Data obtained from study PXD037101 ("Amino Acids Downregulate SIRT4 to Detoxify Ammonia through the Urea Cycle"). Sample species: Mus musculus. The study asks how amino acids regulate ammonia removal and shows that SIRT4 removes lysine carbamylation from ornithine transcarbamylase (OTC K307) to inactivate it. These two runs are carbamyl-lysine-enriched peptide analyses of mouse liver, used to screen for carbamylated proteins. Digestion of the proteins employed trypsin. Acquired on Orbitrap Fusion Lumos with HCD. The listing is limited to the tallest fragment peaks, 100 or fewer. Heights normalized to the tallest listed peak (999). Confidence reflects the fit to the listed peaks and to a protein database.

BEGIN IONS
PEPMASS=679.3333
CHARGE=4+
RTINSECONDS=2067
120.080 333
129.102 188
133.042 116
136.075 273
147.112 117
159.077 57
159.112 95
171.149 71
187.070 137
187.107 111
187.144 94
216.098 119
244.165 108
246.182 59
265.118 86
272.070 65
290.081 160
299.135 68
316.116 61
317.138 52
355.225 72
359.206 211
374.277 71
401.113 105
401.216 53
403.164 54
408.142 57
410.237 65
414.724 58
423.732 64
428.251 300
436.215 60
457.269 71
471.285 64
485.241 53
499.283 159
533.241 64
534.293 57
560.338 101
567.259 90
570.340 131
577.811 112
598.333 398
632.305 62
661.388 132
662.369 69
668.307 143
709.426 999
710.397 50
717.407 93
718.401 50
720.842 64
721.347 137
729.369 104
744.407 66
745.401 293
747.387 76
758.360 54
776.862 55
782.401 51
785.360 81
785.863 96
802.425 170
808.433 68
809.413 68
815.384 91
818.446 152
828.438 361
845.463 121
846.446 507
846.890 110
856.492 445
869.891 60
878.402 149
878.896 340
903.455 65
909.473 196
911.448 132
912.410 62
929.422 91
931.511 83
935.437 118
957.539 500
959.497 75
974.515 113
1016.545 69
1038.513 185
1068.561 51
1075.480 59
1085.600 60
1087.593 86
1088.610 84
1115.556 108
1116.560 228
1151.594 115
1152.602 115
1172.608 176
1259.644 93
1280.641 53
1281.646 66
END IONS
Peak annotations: 147.112 = y(1)+, 246.182 = y(2)+, 374.277 = y(3)+, 560.338 = y(5)+, 661.388 = y(6)+, 808.433 = y(7)+, 909.473 = y(8)+, 1038.513 = y(9)+, 1151.594 = y(10)+, 1280.641 = y(11)+, 720.842 = y(12)++, 785.360 = y(13)++, 878.402 = y(15)++, 598.333 = b(5)+, 745.401 = b(6)+, 846.446 = b(7)+, 423.732 = b(7)++, 1016.545 = b(9)+, 129.102 = y(1)-H2O+, 974.515 = y(9)-CH4SO+, 632.305 = y(11)-NH3++, 869.891 = y(15)-NH3++, 828.438 = b(7)-H2O+, 414.724 = b(7)-H2O++, 171.149 = a(2)+, 570.340 = a(5)+, 717.407 = a(6)+, 316.116 = int(GEE), 403.164 = int(C[Carbamidomethyl]EL), 120.080 = immonium F, 133.042 = immonium C(cam), 785.863 = y(13)++ 13C, 1152.602 = y(10)+ 13C, 1281.646 = y(11)+ 13C
Suggested sequence: VVRNEFTLGEEC[Carbamidomethyl]ELETM[Oxidation]TGEKVK (near certain, 99%)
Mods: carbamidomethylation on C12 and oxidation on M17 | Chemical formula: C114H188N30O42S2 | Precursor mass error: +3.8 ppm | Share of listed intensity explained: 36% | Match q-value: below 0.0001 | Protein match: Fatty acid-binding protein, liver (Fabp1, P12710) | Position in protein: 58-80 | Protein's organism: Mus musculus | Stretches of unproven order: V1-E5, G19-E20